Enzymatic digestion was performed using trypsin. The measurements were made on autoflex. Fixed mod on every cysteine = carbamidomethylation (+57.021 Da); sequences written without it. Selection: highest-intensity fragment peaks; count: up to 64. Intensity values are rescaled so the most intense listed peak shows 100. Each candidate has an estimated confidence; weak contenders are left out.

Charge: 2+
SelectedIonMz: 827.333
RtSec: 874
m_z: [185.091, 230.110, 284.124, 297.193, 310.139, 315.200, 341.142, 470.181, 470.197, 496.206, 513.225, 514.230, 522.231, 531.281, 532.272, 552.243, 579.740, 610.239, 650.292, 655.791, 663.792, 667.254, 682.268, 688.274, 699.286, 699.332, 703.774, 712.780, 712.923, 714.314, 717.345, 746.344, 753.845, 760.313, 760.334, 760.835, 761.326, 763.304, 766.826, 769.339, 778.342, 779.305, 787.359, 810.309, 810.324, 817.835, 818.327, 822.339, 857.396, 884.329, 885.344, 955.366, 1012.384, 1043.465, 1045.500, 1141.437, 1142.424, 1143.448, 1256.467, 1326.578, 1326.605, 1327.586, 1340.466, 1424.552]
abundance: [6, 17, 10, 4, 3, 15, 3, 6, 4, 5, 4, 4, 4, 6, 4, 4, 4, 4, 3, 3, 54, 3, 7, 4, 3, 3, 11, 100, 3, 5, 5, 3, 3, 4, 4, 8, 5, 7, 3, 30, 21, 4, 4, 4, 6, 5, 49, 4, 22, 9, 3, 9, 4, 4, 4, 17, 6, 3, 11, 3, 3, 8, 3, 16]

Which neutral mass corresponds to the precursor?
Neutral mass = 2 × (m/z − 1.00728) = 1652.651 Da.

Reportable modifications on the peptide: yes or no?
The answer is yes: phosphorylation on S9.

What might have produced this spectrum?
QTPADGEAS(ph)GESEPAK (prob. 0.95); or QTPADGEASGES(ph)EPAK (prob. 0.05)
The site of the modification is ambiguous.

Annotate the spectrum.
b2 230.110 | internal PAD 284.124 | y3-H2O 297.193 | b3-NH3 310.139 | y3 315.200 | internal PADG 341.142 | b5-NH3 496.206 | b5 513.225 | y11-H3PO4++ 522.231 | y5 531.281 | b6-H2O 552.243 | y12-H3PO4++ 579.740 | y14-H3PO4++ 663.792 | b7-NH3 682.268 | b7 699.286 | y7-H2O 699.332 | y14-H2O++ 703.774 | y14++ 712.780 | y15-H3PO4++ 714.314 | y7 717.345 | y15++ 763.304 | p-H3PO4++ 778.342 | p-H2O++ 818.327 | y9-H3PO4 857.396 | y8 884.329 | y9 955.366 | y11-H3PO4 1043.465 | y11 1141.437 | y12 1256.467 | y14-H3PO4 1326.578 | y14 1424.552

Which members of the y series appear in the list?
y3, y5, y7, y8, y9, y11, y12, y14 and y15.

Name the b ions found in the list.
b2, b5 and b7.

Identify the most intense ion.
The signal at m/z 712.780 corresponds to y14++, namely the last 14 residues (PADGEASGESEPAK), charge 2+.

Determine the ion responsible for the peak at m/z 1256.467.
It is y12 at m/z 1256.467: the last 12 residues (DGEASGESEPAK), charge 1+.